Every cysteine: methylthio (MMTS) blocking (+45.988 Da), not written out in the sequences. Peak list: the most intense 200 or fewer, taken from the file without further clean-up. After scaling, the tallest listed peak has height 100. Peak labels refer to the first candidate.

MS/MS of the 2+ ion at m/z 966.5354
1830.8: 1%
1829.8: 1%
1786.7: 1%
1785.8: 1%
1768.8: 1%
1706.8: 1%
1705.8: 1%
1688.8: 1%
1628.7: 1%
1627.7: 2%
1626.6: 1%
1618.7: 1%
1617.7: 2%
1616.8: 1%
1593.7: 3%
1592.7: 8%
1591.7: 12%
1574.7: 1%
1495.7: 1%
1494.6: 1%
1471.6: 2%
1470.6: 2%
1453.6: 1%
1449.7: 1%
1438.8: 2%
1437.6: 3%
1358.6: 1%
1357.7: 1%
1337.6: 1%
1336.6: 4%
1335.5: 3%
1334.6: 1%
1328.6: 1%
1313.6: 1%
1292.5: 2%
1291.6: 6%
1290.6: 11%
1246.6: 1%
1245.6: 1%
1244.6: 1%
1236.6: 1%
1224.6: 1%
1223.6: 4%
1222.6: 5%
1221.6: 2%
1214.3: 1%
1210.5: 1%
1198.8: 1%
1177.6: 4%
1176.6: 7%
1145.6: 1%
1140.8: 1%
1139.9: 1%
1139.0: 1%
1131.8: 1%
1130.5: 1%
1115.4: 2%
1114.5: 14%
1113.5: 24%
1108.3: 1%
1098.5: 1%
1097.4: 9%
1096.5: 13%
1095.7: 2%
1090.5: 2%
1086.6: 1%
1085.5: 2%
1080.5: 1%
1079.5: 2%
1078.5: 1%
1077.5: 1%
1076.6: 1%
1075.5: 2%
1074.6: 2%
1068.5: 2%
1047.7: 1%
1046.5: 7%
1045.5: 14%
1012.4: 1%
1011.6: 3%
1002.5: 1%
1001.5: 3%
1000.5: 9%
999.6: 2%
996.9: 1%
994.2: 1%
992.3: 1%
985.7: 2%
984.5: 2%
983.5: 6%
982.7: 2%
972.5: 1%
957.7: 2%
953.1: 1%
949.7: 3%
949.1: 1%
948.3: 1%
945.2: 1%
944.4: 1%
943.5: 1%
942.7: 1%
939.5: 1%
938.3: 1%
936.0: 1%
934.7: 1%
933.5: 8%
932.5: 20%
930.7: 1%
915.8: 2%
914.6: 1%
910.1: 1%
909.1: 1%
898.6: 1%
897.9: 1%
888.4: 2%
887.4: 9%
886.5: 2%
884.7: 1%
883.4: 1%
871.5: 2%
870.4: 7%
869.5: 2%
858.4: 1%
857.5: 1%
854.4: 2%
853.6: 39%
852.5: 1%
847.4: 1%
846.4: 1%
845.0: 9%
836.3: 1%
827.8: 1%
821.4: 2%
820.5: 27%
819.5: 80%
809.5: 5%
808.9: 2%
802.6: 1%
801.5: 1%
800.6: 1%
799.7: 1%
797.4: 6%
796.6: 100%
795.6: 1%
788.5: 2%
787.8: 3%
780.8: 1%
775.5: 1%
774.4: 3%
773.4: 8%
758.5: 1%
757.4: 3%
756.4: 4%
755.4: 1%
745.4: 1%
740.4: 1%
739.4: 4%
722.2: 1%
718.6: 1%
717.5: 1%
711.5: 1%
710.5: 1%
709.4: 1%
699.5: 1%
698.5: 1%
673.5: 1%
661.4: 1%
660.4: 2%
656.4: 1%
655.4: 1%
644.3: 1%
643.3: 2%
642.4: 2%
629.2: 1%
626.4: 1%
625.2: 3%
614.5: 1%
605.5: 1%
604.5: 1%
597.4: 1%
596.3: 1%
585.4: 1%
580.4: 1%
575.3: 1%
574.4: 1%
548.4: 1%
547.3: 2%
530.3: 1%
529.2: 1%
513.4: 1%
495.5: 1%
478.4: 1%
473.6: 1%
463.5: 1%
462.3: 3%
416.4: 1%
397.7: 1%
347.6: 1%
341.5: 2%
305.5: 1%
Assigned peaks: 462.3 y4, 819.5 y7 +PFI, 932.5 y8 +I, 1045.5 y9 +L, 1176.6 y10 +M, 1290.6 y11 +N, 1437.6 y12 +F, 1591.7 y14 +PG, 796.6 y14^2+, 853.6 y15^2+ +N, 756.4 b7, 887.4 b8 +M, 1000.5 b9 +L, 1113.5 b10 +I, 1470.6 b13 +PFI, 625.2 b6-NH3, 870.4 b8-NH3, 983.5 b9-NH3, 1096.5 b10-NH3, 1085.5 a10, 463.5 y4 iso1, 626.4 b6-NH3 iso1, 820.5 y7 iso1, 871.5 b8-NH3 iso1, 888.4 b8 iso1, 933.5 y8 iso1, 984.5 b9-NH3 iso1, 1001.5 b9 iso1, 1046.5 y9 iso1, 1097.4 b10-NH3 iso1, 1114.5 b10 iso1, 1177.6 y10 iso1, 1291.6 y11 iso1, 1438.8 y12 iso1, 1471.6 b13 iso1, 1592.7 y14 iso1
What it could be:
* ILNPGFNMLIPFIDTVK [0.99]
Mods: none
Theoretical neutral mass: 1931.0590 Da
Precursor error: -1.4 ppm
Bond coverage: 9 of 16
Precursor neutral mass: 1931.056 Da
Order not fixed by the main ion series: P4-G5, P11-I13, D14-K17

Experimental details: The origin of the sample is Bemisia tabaci. Experimental condition: material: whole adult insects; medium: cotton seedlings. The peptides come from proteins digested with trypsin. Instrument for these spectra: LTQ Orbitrap Velos. Low-resolution MS/MS; allow 0.5 m/z on fragment masses.